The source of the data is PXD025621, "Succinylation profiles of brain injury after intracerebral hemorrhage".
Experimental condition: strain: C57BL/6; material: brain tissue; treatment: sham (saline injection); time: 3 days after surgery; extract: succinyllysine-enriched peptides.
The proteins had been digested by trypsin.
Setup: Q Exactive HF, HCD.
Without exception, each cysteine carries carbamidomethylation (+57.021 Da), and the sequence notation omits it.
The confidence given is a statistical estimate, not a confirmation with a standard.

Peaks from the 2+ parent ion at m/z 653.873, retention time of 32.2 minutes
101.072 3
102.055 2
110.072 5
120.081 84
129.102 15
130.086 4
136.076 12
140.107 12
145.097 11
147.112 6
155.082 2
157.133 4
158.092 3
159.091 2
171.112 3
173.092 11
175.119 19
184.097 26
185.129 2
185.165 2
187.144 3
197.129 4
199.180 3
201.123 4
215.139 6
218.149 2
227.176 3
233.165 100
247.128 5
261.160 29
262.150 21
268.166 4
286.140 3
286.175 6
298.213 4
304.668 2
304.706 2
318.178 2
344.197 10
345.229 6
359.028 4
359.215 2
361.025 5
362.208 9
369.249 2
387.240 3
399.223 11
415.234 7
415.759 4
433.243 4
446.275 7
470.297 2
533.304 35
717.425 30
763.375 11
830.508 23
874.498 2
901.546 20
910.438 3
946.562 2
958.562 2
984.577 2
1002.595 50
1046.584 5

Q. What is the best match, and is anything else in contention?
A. FITALK(succ)STGLR - 0.99

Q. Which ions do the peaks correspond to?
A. 120.08 = imm(F); 145.10 = internal-TA-CO; 155.08 = internal-TA-H2O; 157.13 = internal-AL-CO; 158.09 = y1-NH3; 171.11 = internal-GL; 173.09 = internal-TA; 175.12 = y1; 185.13 = internal-AL; 187.14 = internal-IT-CO; 197.13 = internal-IT-H2O; 215.14 = internal-IT; 233.17 = a2; 261.16 = b2; 268.17 = internal-ITA-H2O; 286.18 = internal-ITA; 344.20 = b3-H2O; 362.21 = b3; 415.23 = b4-H2O; 433.24 = b4; 446.28 = y4; 533.30 = y5; 874.50 = y7; 1046.58 = y9

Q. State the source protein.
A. Glutaminase kidney isoform, mitochondrial (Gls, D3Z7P3), residues 164 to 174.